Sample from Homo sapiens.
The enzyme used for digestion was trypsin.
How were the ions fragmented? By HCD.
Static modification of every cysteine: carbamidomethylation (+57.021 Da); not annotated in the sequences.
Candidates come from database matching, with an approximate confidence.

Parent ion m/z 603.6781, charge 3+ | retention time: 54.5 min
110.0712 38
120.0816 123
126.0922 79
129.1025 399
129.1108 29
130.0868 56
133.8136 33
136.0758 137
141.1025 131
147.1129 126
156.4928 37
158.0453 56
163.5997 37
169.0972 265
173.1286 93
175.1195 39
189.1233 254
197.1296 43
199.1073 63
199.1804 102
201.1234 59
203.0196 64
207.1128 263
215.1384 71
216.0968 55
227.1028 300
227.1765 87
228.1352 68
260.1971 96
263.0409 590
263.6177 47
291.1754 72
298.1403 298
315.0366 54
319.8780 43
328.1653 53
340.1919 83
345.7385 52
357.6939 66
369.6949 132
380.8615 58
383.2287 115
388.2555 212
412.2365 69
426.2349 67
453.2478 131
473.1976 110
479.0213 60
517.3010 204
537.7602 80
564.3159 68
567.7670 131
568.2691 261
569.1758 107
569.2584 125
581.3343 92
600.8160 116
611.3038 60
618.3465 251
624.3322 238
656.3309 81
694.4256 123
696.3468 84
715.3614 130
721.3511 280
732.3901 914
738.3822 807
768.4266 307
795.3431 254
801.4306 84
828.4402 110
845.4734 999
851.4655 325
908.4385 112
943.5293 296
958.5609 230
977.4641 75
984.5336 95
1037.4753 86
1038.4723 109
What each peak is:
- 147.1129: y1 +K
- 260.1971: y2 +I
- 388.2555: y4 +GA
- 517.3010: y5 +E
- 618.3465: y6 +T
- 732.3901: y7 +N
- 845.4734: y8 +I
- 958.5609: y9 +L
- 158.0453: b1 +[Acetyl]-D
- 624.3322: b5
- 738.3822: b6 +N
- 369.6949: b6++
- 851.4655: b7 +L
- 426.2349: b7++
- 129.1025: y1-H2O
- 130.0868: y1-NH3
- 715.3614: y7-NH3
- 357.6939: y7-H2O++
- 828.4402: y8-NH3
- 721.3511: b6-NH3
- 199.1804: internal LL-CO
- 216.0968: internal NT
- 227.1765: internal LL
- 228.1352: internal NL
- 453.2478: internal PQNL
Match: [Acetyl]-DLKPQNLLINTEGAIK (99%)
Mods: acetylation on the N-terminus
Calculated mass: 1808.0044 Da
Intensity explained: 48%
Backbone bonds with an ion: 11 of 15
Precursor neutral mass: 1808.012 Da
Order not shown by the fragments: L2-Q5, G13-A14